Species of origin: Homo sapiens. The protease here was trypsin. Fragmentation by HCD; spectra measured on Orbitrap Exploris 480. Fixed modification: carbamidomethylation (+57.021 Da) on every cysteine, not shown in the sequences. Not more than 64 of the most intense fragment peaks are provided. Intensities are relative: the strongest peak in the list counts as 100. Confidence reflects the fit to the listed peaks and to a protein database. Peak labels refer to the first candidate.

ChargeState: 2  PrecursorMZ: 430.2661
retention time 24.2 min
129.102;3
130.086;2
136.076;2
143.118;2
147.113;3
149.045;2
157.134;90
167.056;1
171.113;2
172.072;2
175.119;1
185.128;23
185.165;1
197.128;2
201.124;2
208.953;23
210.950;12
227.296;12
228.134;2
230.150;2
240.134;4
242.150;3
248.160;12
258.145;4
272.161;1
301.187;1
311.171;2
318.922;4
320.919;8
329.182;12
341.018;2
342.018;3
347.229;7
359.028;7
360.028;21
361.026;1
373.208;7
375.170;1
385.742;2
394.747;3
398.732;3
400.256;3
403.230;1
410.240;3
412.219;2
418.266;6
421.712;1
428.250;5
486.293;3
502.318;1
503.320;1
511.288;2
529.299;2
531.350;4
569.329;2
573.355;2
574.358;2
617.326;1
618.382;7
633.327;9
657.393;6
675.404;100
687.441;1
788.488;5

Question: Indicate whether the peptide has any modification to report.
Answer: Modifications to report: none.

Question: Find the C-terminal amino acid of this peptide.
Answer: It is lysine (K).

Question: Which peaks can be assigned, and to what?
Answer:
- 147.113: y1 +K
- 248.160: y2 +T
- 347.229: y3 +V
- 418.266: y4 +A
- 531.350: y5 +L
- 618.382: y6 +S
- 675.404: y7 +G
- 788.488: y8 +L
- 394.747: y8^2+
- 185.128: b2 +AL
- 242.150: b3 +G
- 329.182: b4 +S
- 129.102: y1-18
- 130.086: y1-17
- 230.150: y2-18
- 400.256: y4-18
- 201.124: y4-17^2+
- 657.393: y7-18
- 385.742: y8-18^2+
- 311.171: b4-18
- 157.134: a2
- 301.187: a4
- 143.118: internal LG-28
- 171.113: internal LG
- 240.134: internal LGS-18
- 258.145: internal LGS
- 272.161: internal SLA

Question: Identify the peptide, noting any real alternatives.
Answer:
1. ALGSLAVTK	0.99

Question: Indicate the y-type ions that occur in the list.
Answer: y1, y2, y3, y4, y5, y6, y7 and y8.

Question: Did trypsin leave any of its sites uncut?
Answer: It has none.

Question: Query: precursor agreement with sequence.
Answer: That is an error of +0.2 ppm, since the calculated m/z is 430.2660.